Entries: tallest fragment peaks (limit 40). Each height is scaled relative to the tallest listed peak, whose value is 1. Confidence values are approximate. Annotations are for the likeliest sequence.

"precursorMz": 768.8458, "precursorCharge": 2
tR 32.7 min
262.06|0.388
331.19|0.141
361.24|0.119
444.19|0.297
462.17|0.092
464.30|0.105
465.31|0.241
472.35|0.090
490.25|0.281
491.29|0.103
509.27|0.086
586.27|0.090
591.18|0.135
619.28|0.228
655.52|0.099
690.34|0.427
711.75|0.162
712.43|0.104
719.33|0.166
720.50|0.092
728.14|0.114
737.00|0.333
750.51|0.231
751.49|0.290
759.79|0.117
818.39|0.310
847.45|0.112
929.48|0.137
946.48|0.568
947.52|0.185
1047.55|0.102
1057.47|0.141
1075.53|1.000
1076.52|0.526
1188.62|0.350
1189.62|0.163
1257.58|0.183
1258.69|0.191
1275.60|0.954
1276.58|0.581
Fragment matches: 361.24 -> y3 +VDK, 490.25 -> y4 +E, 619.28 -> y5 +E, 690.34 -> y6 +A, 818.39 -> y7 +Q, 946.48 -> y8 +Q, 1075.53 -> y9 +E, 1188.62 -> y10 +I, 1275.60 -> y11 +S, 711.75 -> y12++ +M(+15.99), 462.17 -> b4, 591.18 -> b5 +E, 719.33 -> b6 +Q, 847.45 -> b7 +Q, 1047.55 -> b9 +AE, 929.48 -> y8-NH3, 1057.47 -> y9-H2O, 331.19 -> b3-H2O, 444.19 -> b4-H2O, 262.06 -> b2 or y2, 1257.58 -> b11-H2O or y11-H2O, 759.79 -> prec-H2O++, 491.29 -> y4 isotope, 720.50 -> b6 isotope, 947.52 -> y8 isotope, 1076.52 -> y9 isotope, 1189.62 -> y10 isotope, 1276.58 -> y11 isotope
Putative peptide: NM(+15.99)SIEQQAEEVDK
How sure: near certain
Next best: none in contention
PTMs: oxidation on M2
Molecular formula: C61H101N17O27S
Monoisotopic mass: 1535.6774 Da
Error: -0.2 ppm
Matched intensity: 80%
Backbone bonds with an ion: 10 of 12
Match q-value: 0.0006
Species: Butyrivibrio fibrisolvens
Neutral mass: 1535.677 Da
Order taken from the database: V11-K13

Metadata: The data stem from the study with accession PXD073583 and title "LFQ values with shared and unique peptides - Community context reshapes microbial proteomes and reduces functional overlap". Sample conditions: medium: YCFA medium. The proteins underwent trypsin digestion. The technique used to fragment the peptides was CID. MS2 resolution: low (0.5 m/z tolerance).